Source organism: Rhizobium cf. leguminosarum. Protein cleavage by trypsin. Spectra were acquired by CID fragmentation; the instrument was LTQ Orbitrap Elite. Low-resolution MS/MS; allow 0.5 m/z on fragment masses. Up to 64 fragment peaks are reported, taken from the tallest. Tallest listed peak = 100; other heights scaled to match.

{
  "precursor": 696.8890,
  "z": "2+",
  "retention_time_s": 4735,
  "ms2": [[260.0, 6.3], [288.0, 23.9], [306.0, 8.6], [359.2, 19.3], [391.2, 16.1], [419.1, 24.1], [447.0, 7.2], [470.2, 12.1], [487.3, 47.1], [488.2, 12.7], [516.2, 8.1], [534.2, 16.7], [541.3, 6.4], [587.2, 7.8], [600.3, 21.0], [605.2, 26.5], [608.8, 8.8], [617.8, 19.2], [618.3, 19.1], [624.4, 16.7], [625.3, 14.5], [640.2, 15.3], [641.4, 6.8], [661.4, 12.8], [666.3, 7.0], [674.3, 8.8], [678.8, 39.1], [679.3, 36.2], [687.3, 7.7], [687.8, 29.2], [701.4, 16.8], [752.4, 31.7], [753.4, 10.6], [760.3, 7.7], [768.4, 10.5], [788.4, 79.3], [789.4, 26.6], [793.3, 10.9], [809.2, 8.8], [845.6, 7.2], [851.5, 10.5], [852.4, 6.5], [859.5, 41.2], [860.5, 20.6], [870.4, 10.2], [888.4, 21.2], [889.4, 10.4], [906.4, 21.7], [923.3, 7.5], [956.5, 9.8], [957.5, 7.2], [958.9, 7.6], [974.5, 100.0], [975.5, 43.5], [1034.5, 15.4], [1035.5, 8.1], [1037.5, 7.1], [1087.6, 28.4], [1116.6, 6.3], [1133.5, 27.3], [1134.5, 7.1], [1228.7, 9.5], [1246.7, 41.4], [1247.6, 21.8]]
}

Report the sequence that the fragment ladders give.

In neutral form, the 2+ precursor at m/z 696.8890 has a mass of 1391.763 Da.

Start at 19.018 (water plus a proton) and follow the y series from the C-terminus:
y ion 359.2: +340.2 = a gap, left open
y ion 487.3: +128.1 = K/Q
y ion 600.3: +113.0 = L/I
y ion 701.4: +101.1 = T
y ion 788.4: +87.0 = S
y ion 859.5: +71.1 = A
y ion 974.5: +115.0 = D
y ion 1087.6: +113.1 = L/I
Last y -> MH+ (whole peptide): 305.2 = a gap, left open

b series, reading in from the N-terminus, initial value a proton (1.007):
b ion 306.0: +305.0 = a gap, left open
b ion 419.1: +113.1 = L/I
b ion 534.2: +115.1 = D
b ion 605.2: +71.0 = A
b ion 793.3: +188.1 = perhaps G + M, or S + T (order unknown)
b ion 906.4: +113.1 = L/I
b ion 1034.5: +128.1 = K/Q
b ion 1133.5: +99.0 = V
b ion 1246.7: +113.2 = L/I
What remains between the final b ion and the whole peptide (MH+, less water)? 128.1 = K/Q

What the steps support is [305.0 Da]LDASTL(K/Q)VL(K/Q); they leave the rest open. L = Leu or Ile.

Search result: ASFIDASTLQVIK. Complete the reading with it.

The gap of 305.0 is ASF, calculated 305.138.
The whole peptide comes to 1391.766 Da, against 1391.763 measured.

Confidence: 99%
Interpreted peaks: 306.0: b3, 359.2: y3, 391.2: a4, 419.1: b4, 470.2: y4-NH3, 487.3: y4, 488.2: y4 isotope, 516.2: b5-H2O, 534.2: b5, 587.2: b6-H2O, 600.3: y5, 605.2: b6, 617.8: y11^2+, 661.4: y12^2+, 674.3: b7-H2O, 687.8: precursor-H2O^2+, 701.4: y6, 788.4: y7, 789.4: y7 isotope, 793.3: b8, 859.5: y8, 860.5: y8 isotope, 888.4: b9-H2O, 889.4: b9-H2O isotope, 906.4: b9, 956.5: y9-H2O, 974.5: y9, 975.5: y9 isotope, 1034.5: b10, 1035.5: b10 isotope, 1087.6: y10, 1116.6: b11-NH3, 1133.5: b11, 1134.5: b11 isotope, 1228.7: b12-H2O, 1246.7: b12, 1247.6: b12 isotope